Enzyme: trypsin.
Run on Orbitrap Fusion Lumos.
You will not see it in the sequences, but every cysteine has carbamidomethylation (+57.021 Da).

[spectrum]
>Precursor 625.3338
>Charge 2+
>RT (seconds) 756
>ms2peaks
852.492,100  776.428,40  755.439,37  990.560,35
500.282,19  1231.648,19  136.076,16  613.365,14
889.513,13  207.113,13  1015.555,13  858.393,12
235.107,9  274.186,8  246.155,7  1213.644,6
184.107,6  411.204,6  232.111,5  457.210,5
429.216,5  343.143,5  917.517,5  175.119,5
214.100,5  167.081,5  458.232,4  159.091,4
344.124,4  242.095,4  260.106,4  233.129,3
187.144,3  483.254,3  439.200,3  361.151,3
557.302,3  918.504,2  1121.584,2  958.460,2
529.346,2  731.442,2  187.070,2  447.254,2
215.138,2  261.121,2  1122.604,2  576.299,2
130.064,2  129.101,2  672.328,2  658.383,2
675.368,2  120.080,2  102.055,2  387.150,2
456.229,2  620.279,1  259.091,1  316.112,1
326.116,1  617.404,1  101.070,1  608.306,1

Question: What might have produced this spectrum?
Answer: QMTIYLPEVR
Chance of being right: 99%

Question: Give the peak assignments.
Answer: 101.070 -> a1 | 102.055 -> E immonium | 136.076 -> Y immonium | 175.119 -> y1 | 232.111 -> a2 | 242.095 -> b2-H2O | 260.106 -> b2 | 274.186 -> y2 | 343.143 -> b3-H2O | 344.124 -> b3-NH3 | 361.151 -> b3 | 456.229 -> b4-H2O | 457.210 -> b4-NH3 | 483.254 -> y4-NH3 | 500.282 -> y4 | 613.365 -> y5 | 620.279 -> b5-NH3 | 776.428 -> y6 | 889.513 -> y7 | 958.460 -> b8-H2O | 990.560 -> y8

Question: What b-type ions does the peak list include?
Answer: b2 and b3.

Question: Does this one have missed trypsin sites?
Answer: No missed cleavages.

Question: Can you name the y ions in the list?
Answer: y1, y2, y4, y5, y6, y7 and y8.

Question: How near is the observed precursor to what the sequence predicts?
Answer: -0.5 ppm, based on a calculated m/z of 625.3341.